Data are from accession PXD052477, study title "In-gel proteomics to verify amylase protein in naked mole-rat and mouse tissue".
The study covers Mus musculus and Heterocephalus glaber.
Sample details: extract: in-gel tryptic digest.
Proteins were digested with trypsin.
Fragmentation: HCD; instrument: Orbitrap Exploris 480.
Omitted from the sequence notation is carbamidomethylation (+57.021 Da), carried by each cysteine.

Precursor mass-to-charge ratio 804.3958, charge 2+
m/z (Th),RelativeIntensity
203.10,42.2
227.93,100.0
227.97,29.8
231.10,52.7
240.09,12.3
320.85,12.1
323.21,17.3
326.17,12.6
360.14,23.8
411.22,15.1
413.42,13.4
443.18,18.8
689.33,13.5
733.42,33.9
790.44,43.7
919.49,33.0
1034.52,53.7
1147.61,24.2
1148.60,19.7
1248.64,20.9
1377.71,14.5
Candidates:
1. TEETLDEGPPKYTK	high
Chemical formula: C70H110N16O27 | Precursor error: +2.7 ppm | Order taken from the database: T1-E2, T4-L5, P9-K11, Y12-K14
Peak assignments:
ion	m/z
y3	411.22
y6	733.42
y7	790.44
y8	919.49
y9	1034.52
y11	1248.64
b2	231.10
b3	360.14
b4-18	443.18
a2	203.10
int PPK	323.21